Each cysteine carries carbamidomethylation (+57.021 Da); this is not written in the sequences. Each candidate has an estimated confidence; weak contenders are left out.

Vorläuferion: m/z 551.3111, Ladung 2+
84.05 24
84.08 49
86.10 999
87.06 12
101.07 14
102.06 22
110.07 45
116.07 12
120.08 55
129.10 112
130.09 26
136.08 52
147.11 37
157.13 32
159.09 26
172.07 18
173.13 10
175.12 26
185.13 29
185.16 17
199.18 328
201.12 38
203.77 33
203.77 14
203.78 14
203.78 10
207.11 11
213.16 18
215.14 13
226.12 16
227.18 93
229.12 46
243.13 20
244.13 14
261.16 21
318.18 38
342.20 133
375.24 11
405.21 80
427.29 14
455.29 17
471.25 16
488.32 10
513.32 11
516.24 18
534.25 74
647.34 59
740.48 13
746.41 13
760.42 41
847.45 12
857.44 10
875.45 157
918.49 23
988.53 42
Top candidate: ILDLIESGNK
Confidence: 99%
Other contenders: none found
Mods: none; Elemental formula: C48H84N12O17; Theoretical neutral mass: 1100.6077 Da; Share of listed intensity explained: 83%; Observed mass: 1100.608 Da; Order not shown by the fragments: none
Peaks accounted for: {"immonium E-H2O": 84.05, "immonium K-NH3": 84.08, "immonium L/I": 86.10, "immonium N": 87.06, "immonium E": 102.06, "y1-H2O+": 129.10, "y1-NH3+": 130.09, "y1+": 147.11, "int(GN)": 172.07, "a2+": 199.18, "int(LD-CO)": 201.12, "int(IE-CO)": 215.14, "b2+": 227.18, "int(LD)": 229.12, "int(IE)": 243.13, "y2-NH3+": 244.13, "y2+": 261.16, "y3+": 318.18, "b3+": 342.20, "y4+": 405.21, "a4+": 427.29, "b4+": 455.29, "int(DLIE)": 471.25, "y5-H2O+": 516.24, "y5+": 534.25, "y6+": 647.34, "y7+": 760.42, "y8-H2O+": 857.44, "y8+": 875.45, "y9+": 988.53}

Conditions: Cleaved with trypsin. Measurements were performed with Q Exactive as the instrument.